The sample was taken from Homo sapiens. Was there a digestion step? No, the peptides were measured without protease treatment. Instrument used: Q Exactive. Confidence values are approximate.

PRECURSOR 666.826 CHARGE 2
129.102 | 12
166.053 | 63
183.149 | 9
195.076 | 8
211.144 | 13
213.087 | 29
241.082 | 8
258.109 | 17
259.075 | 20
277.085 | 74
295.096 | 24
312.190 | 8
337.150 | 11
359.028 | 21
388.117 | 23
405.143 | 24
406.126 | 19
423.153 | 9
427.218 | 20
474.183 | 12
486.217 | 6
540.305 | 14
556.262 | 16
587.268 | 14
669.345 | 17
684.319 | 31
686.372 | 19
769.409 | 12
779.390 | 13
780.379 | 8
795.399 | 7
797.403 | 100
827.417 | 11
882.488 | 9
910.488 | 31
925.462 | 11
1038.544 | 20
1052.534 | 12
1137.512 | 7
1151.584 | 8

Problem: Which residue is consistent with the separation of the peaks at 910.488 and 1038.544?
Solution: gap=128.056; residue=glutamine (Q); residue mass=128.059

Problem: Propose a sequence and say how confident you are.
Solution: LPITDEQIQEM[Oxidation] [very high]

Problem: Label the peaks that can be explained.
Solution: 797.403 = b(7), 277.085 = y(2)-H2O, 166.053 = y(1), 684.319 = PITDEQ internal, 910.488 = b(8), 295.096 = y(2), 405.143 = y(3)-H2O, 1038.544 = b(9), 427.218 = PITD internal, 406.126 = y(3)-NH3, 258.109 = EQ internal, 669.345 = b(6), 556.262 = PITDE internal, 540.305 = b(5), 779.390 = b(7)-H2O, 211.144 = b(2), 474.183 = TDEQ internal, 769.409 = a(7), 882.488 = a(8), 183.149 = a(2), 423.153 = y(3), 780.379 = b(7)-NH3, 312.190 = PIT internal, 486.217 = DEQI internal

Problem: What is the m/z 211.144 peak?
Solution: m/z 211.144, ion b(2), the first 2 residues (LP), charge 1+.